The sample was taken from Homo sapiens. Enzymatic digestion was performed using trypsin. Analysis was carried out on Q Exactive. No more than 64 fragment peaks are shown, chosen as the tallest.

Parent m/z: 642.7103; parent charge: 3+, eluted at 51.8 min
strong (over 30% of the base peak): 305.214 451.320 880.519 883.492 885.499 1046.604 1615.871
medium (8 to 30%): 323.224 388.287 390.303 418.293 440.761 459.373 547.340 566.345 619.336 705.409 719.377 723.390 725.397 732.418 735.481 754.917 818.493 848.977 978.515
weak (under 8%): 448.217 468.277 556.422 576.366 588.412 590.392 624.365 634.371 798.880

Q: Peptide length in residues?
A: 12 residues.

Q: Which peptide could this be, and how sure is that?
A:
#1 (tmtpro)-IESALLDGSERK(tmtpro) [almost certain, 99%]

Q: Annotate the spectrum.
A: 1046.604 (b7); 451.320 (y1); 880.519 (y5); 305.214 (tag ion); 705.409 (b4); 418.293 (b1); 440.761 (y5++); 818.493 (b5); 978.515 (y6-NH3); 547.340 (b2); 390.303 (a1); 754.917 (y11++); 634.371 (b3); 590.392 (y2-NH3)

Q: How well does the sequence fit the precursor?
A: Theoretical m/z 642.7099; mass error +0.6 ppm.

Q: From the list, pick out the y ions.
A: y1, y5 and y11.